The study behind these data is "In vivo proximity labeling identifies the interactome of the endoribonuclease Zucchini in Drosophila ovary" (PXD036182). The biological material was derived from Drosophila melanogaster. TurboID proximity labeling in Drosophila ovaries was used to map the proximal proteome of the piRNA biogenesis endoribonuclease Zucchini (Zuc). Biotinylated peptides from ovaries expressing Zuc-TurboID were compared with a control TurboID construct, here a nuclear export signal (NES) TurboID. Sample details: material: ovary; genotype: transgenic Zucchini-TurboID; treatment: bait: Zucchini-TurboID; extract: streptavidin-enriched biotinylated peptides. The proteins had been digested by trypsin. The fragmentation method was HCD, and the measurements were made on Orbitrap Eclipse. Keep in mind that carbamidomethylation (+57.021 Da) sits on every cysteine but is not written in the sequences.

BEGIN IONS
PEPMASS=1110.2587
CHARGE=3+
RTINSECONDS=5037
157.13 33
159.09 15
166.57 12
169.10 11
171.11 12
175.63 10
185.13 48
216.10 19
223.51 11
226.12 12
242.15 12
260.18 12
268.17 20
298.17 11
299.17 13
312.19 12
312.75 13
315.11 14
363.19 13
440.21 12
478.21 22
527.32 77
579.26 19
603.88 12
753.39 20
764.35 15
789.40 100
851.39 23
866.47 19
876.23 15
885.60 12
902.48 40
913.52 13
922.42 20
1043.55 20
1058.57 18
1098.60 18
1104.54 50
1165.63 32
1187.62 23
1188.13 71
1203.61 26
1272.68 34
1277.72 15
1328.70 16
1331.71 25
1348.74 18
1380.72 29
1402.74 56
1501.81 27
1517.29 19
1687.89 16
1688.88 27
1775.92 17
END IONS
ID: AILGTNSQGIATSVLSQWVAKVSDLPLTDSEK 90%
Molecular formula: C146H242N38O50
Precursor error: -0.6 ppm
Intensity explained: 50%
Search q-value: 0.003
Protein: Protein-lysine N-trimethyltransferase SMYD5 (Smyd5, Q9VDD0)
Peptide ends: one end was not made by the enzyme
Order not fixed by the main ion series: A1-I2, L3-Q8, G9-I10, A11-Q17, S23-D24, P26-L27, S30-K32
Ion assignments: 363.19 y3, 478.21 y4, 579.26 y5, 789.40 y7, 902.48 y8, 1104.54 y10, 1203.61 y11, 1331.71 y12, 1402.74 y13, 1501.81 y14, 1687.89 y15, 1187.62 y22²⁺, 1272.68 y24²⁺, 185.13 b2, 157.13 a2, 171.11 internal LG, 216.10 internal TN, 242.15 internal GIA, 299.17 internal QGI, 312.19 internal PLT, 159.09 imm(W), 1688.88 y15 M+1